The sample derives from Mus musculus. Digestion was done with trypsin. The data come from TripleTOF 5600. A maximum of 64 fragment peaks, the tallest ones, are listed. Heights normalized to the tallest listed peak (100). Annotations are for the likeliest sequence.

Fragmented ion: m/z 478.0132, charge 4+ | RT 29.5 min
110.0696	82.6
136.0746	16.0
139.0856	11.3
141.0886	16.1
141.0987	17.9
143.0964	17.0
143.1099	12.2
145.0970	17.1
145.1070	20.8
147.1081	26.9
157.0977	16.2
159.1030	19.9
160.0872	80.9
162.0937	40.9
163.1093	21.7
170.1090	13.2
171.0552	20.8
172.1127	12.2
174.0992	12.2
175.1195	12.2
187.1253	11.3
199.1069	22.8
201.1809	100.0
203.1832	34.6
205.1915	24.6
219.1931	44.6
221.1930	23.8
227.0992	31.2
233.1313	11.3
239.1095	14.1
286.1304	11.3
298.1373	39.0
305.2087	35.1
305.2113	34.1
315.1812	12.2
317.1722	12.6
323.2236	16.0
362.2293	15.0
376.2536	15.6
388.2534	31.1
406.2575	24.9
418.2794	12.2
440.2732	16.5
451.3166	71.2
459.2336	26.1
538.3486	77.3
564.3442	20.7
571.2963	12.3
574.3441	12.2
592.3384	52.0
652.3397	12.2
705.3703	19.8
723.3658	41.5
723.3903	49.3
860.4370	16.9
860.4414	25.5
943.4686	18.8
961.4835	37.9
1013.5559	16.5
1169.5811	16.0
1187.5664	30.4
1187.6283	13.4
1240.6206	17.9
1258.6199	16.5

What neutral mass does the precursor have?
Applying (m/z − 1.00728) × 4 yields 1908.024 Da.

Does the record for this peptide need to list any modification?
Yes, namely an iTRAQ 8-plex tag on the N-terminus and an iTRAQ 8-plex tag on K11.

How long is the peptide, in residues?
The peptide has 11 residues.

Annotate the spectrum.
[(451.3166, "y1"), (538.3486, "y2"), (406.2575, "b1"), (592.3384, "b2"), (860.4370, "b4"), (961.4835, "b5"), (1258.6199, "b8"), (705.3703, "b3-H2O"), (943.4686, "b5-H2O"), (564.3442, "a2"), (298.1373, "int(PEA)"), (110.0696, "imm H"), (305.2113, "whole tag")]

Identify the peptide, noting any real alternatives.
[+304.2054]-TWMHTPEALSK[+304.2054] (confidence 0.99)

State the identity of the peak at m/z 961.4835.
At m/z 961.4835: b5, corresponding to the first 5 residues (TWMHT), charge 1+.

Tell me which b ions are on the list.
b1, b2, b4, b5 and b8.

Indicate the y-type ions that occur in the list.
y1 and y2.

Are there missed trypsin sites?
Zero missed sites.